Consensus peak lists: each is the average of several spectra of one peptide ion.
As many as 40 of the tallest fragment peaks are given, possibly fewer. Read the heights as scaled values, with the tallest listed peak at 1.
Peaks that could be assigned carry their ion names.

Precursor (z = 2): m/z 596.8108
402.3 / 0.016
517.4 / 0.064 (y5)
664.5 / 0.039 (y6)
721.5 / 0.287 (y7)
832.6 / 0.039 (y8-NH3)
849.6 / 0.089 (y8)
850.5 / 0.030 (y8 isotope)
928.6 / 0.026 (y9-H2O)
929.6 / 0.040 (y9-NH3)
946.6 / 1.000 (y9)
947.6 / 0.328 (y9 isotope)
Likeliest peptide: VM(+15.99)PQGFGATIR - 0.99
Modifications: oxidation on M2 | Explained intensity: 99% | Cleavages seen: 5 of 10 | Source protein: Endochitinase A (CHIA, P29022) | Protein positions: 230-240 | Species: Zea mays | Order not shown by the fragments: V1-M2, G7-R11

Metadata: Biological source: Zea mays. The fragments were produced by HCD. Fragment m/z values are accurate only to about 0.5.